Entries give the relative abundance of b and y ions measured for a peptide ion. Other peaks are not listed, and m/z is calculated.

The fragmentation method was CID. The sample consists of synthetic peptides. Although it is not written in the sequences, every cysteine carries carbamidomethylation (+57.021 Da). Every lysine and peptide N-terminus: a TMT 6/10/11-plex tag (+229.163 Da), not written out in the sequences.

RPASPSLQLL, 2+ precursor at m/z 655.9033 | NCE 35
<peaks>
245.186 <1> y2
386.271 <4> b1
413.243 <2> b6++
469.785 <6> b7++
533.814 <100> b8++
554.361 <1> b3
590.356 <49> b9++
641.393 <6> b4
670.413 <2> y6
825.478 <2> b6
925.535 <3> y9
938.562 <7> b7
1066.621 <9> b8
</peaks>

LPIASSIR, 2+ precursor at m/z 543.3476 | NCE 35
<peaks>
175.119 <5> y1
231.637 <2> y4++
288.203 <1> y2
343.254 <39> b1
375.235 <1> y3
440.307 <1> b2
462.267 <2> y4
533.304 <5> y5
553.391 <6> b3
624.428 <6> b4
646.388 <2> y6
711.460 <4> b5
743.441 <100> y7
798.492 <9> b6
911.576 <6> b7
</peaks>

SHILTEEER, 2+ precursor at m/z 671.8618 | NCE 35
<peaks>
281.627 <2> y4++
304.162 <31> y2
317.202 <10> b1
332.151 <2> y5++
340.718 <4> b4++
388.693 <4> y6++
391.242 <2> b5++
433.204 <29> y3
445.235 <19> y7++
454.261 <20> b2
455.763 <8> b6++
513.764 <9> y8++
520.285 <9> b7++
562.247 <13> y4
567.345 <24> b3
584.806 <17> b8++
663.294 <100> y5
680.429 <22> b4
776.378 <21> y6
781.477 <13> b5
889.463 <16> y7
910.520 <21> b6
1026.521 <14> y8
1039.562 <31> b7
1168.605 <22> b8
</peaks>